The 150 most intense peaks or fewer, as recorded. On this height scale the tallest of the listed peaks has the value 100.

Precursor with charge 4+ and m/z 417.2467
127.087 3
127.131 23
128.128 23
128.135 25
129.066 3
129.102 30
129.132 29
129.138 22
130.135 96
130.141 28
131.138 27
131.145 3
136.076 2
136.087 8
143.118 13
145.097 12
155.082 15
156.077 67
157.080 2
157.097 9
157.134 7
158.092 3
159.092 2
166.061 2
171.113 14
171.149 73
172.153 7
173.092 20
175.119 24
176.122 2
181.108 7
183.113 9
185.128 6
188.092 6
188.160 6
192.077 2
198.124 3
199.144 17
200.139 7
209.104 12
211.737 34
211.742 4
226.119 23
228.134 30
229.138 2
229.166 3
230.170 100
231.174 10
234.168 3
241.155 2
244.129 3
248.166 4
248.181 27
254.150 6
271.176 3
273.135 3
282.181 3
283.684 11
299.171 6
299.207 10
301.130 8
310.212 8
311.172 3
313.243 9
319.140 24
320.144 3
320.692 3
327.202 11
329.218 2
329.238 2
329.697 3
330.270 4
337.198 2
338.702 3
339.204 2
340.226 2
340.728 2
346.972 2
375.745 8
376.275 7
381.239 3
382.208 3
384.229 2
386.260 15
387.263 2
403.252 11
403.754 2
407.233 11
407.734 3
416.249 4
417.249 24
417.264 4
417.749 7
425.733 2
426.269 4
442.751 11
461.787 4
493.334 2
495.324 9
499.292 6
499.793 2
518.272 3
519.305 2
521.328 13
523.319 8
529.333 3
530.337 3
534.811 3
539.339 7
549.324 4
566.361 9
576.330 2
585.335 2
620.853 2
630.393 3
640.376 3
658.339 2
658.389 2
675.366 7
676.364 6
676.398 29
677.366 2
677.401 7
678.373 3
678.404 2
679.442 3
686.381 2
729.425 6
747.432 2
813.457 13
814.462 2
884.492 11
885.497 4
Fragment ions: 156.077 y1 +H, 319.140 y2 +Y, 676.398 y3 +K[TMT6plex], 338.702 y3(2+), 813.457 y4 +H, 407.233 y4(2+), 884.492 y5 +A, 442.751 y5(2+), 499.292 y6(2+) +L, 534.811 y7(2+) +A, 585.335 y8(2+) +T, 620.853 y9(2+) +A, 199.144 b2 +VV, 327.202 b4 +AG, 426.269 b5 +V, 301.130 y2-H2O, 658.389 y3-H2O, 576.330 y8-H2O(2+), 747.432 b13-NH3(2+), 171.149 a2, 299.207 a4, 417.249 p(4+), 226.119 ATA-H2O internal, 228.134 VAG internal, 244.129 ATA internal, 299.171 AGVA internal, 566.361 AHK[TMT6plex] internal, 679.442 LAHK[TMT6plex] internal, 729.425 AHK[TMT6plex]Y internal, 136.076 immonium Y, 230.170 intact tag, 127.131 tag reporter, 128.128 tag reporter, 128.135 tag reporter, 129.132 tag reporter, 129.138 tag reporter, 130.135 tag reporter, 130.141 tag reporter, 131.138 tag reporter, 131.145 tag reporter, 157.080 y1 M+1, 172.153 a2 M+1, 229.138 VAG internal M+1, 231.174 intact tag M+1, 320.144 y2 M+1, 339.204 y3(2+) M+1, 407.734 y4(2+) M+1, 499.793 y6(2+) M+1, 677.401 y3 M+1, 678.404 y3 M+2, 814.462 y4 M+1, 885.497 y5 M+1
Suggested sequence: VVAGVATALAHK[TMT6plex]YH (almost certain, 99%)
Mods: a TMT 6/10/11-plex tag on K12 | Chemical formula: C74[13C]4H125N20[15N]O19 | Matched intensity: 61% | Bond coverage: 11 of 13 | Order not fixed by the main ion series: A3-G4

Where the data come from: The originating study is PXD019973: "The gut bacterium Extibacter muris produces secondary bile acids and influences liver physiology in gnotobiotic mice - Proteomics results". The sample was sourced from Mus musculus. Experimental condition: material: liver. Cleaved with trypsin. For these measurements the instrument was Q Exactive HF.